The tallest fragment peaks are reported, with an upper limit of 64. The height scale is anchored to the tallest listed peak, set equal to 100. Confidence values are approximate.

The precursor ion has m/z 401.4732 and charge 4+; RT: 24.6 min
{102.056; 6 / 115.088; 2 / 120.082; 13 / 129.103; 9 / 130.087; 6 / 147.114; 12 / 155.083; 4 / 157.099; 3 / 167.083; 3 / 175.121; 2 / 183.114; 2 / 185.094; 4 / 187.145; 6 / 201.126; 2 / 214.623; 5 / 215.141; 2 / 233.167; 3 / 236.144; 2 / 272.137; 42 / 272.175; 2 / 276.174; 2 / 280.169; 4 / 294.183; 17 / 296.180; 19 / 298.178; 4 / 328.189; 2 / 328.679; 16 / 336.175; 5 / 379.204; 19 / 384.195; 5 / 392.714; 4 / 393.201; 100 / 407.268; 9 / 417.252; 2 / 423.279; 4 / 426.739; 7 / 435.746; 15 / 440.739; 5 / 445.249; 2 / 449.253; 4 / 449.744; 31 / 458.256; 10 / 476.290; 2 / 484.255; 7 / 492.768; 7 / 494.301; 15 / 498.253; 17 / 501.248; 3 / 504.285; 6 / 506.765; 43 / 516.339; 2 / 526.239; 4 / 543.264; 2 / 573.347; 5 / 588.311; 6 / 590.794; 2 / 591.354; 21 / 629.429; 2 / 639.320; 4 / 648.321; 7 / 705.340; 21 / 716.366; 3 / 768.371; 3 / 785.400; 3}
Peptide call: RRDDIELNPSLFK - very high
Monoisotopic mass: 1601.8526 Da; Precursor error: +6.9 ppm; Intensity explained: 73%; Bonds covered: 10 of 12; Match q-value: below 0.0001; Precursor neutral mass: 1601.864 Da; Residues the ladder does not order: R1-D3
Explained peaks: 102.056 (imm E); 120.082 (imm F); 129.103 (y(1)-H2O); 130.087 (y(1)-NH3); 147.114 (y(1)); 157.099 (internal PS-CO); 167.083 (internal PS-H2O); 183.114 (internal SL-H2O); 185.094 (internal PS); 201.126 (internal SL); 214.623 (b(3)^2); 272.137 (b(4)^2); 276.174 (y(2)-H2O); 280.169 (internal PSL-H2O); 294.183 (y(2)); 296.180 (y(5)^2); 298.178 (internal PSL); 328.679 (b(5)^2); 384.195 (b(6)-H2O^2); 393.201 (b(6)^2); 407.268 (y(3)); 440.739 (b(7)-H2O^2); 445.249 (internal PSLF); 449.744 (b(7)^2); 476.290 (y(4)-H2O); 494.301 (y(4)); 498.253 (b(8)-NH3^2); 506.765 (b(8)^2); 526.239 (b(4)-NH3); 543.264 (b(4)); 573.347 (y(5)-H2O); 591.354 (y(5)); 639.320 (b(5)-NH3); 768.371 (b(6)-NH3); 785.400 (b(6))

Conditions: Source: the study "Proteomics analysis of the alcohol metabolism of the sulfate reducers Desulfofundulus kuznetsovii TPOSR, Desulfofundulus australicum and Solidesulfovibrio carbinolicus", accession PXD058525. Recorded for this sample: material: cells; genotype: wild type; treatment: electron donor: ethanol; dose: 20 mM; medium: sulfate basal medium with cobalt and vitamin B12; time: mid-exponential phase. The enzyme used for digestion was trypsin. The measurements used Orbitrap Exploris 480 as the mass spectrometer and HCD for fragmentation.